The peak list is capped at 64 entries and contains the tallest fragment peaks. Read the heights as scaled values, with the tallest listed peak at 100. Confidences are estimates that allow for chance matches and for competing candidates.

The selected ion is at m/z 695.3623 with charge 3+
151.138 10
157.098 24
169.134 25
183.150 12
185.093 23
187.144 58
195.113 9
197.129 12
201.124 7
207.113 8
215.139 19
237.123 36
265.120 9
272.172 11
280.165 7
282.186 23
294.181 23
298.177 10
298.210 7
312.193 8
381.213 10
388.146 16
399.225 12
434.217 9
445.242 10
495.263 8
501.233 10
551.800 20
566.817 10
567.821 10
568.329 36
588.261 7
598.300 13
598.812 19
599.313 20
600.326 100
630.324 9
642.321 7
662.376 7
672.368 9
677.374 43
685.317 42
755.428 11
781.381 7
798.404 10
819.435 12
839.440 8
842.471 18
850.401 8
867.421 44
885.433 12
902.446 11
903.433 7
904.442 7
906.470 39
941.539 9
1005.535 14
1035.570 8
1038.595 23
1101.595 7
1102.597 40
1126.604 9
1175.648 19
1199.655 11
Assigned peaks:
151.138  y1 +K(+4)
298.210  y2 +F
445.242  y3 +M(ox)
672.368  y5 +NL
819.435  y6 +F
906.470  y7 +S
1005.535  y8 +V
1102.597  y9 +P
551.800  y9^2+
1199.655  y10 +P
600.326  y10^2+
185.093  b2 +SP
298.177  b3 +I
399.225  b4 +T
685.317  b7 +GND
798.404  b8 +L
885.433  b9 +S
842.471  y7-CH4SO
941.539  y8-CH4SO
1038.595  y9-CH4SO
568.329  y10-CH4SO^2+
280.165  b3-H2O
381.213  b4-H2O
781.381  b8-NH3
867.421  b9-H2O
157.098  a2
169.134  int(PV-CO)
187.144  int(IT-CO)
195.113  int(PP)
197.129  int(PV)
201.124  int(LS)
215.139  int(IT)
294.181  int(PPV)
312.193  int(PIT)
388.146  int(TGND)
642.321  int(PPVSFN)
Candidates:
1. SPITGNDLSPPVSFNLM(ox)FK(+4) (confidence 0.99)
Elemental formula: C94H142[2H]4N22O29S
Monoisotopic mass: 2083.0598 Da
Matched intensity: 67%
Bonds covered: 14 of 18
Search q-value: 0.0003
From protein: Glycine--tRNA ligase (GARS1, P41250)
Species: Homo sapiens
Precursor neutral mass: 2083.065 Da
Order not shown by the fragments: S1-P2, G5-D7, N15-L16

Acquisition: Source organism: Homo sapiens. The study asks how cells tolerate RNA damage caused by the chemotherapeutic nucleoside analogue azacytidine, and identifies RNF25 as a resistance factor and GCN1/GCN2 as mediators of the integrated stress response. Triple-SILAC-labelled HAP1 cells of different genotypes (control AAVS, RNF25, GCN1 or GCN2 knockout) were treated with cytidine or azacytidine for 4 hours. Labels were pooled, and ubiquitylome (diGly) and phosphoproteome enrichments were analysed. Recorded for this sample: strain: HAP1; material: cells; dose: 5 µM; time: 4 hours; extract: diGly (ubiquitin remnant) peptide enrichment. Enzyme: trypsin. Spectra from Q Exactive Plus, fragmentation method HCD.